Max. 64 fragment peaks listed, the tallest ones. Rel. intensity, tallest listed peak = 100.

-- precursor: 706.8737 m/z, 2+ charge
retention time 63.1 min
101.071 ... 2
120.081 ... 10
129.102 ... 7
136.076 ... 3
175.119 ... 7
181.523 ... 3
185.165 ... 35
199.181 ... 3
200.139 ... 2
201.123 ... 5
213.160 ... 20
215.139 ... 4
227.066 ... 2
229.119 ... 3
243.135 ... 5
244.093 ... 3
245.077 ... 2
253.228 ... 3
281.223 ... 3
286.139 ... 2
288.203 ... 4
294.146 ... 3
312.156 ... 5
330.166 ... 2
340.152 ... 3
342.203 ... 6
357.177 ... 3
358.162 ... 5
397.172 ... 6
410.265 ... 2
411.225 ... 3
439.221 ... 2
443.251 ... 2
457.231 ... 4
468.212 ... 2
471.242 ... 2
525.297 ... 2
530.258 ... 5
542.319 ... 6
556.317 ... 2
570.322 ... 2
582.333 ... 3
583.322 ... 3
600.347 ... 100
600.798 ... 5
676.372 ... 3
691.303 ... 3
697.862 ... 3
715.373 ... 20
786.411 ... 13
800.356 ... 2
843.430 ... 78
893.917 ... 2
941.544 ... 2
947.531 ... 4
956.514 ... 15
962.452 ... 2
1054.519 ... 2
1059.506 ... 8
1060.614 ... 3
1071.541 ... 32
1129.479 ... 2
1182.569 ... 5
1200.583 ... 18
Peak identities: y_1 +R (175.119) | y_2 +I (288.203) | y_5 +PTN (600.347) | y_6 +D (715.373) | y_7 +A (786.411) | y_8 +G (843.430) | y_9 +L (956.514) | y_10 +N[+0.9840] (1071.541) | y_11 +E (1200.583) | y_11++ (600.798) | b_2 +VL (213.160) | b_3 +E (342.203) | b_4 +N[+0.9840] (457.231) | y_5-H2O (582.333) | y_5-NH3 (583.322) | y_10-NH3 (1054.519) | y_11-H2O (1182.569) | b_4-H2O (439.221) | a_2 (185.165) | precursor-H2O++ (697.862) | internal-N[+0.9840]L-CO (201.123) | internal-LE-CO (215.139) | internal-EN[+0.9840]-H2O (227.066) | internal-N[+0.9840]L (229.119) | internal-LE (243.135) | internal-GAD (244.093) | internal-EN[+0.9840] (245.077) | internal-N[+0.9840]LG (286.139) | internal-LEN[+0.9840]-H2O (340.152) | internal-N[+0.9840]LGA (357.177) | internal-LEN[+0.9840] (358.162) | internal-LEN[+0.9840]L (471.242)
Peptide candidates:
* VLEN[+0.9840]LGADPTNIR (prob. 0.99)
Modified residues: deamidation on N4; Formula: C60H101N17O22; Theoretical neutral mass: 1411.7307 Da; Mass error: +1.5 ppm; Share of listed intensity explained: 79%; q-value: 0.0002

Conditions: The sample was sourced from Lathyrus oleraceus. Sample details: material: chloroplast membrane fraction; extract: sucrose gradient membrane fraction, in-gel tryptic digest. Digested with trypsin. Spectra were acquired on Orbitrap Eclipse.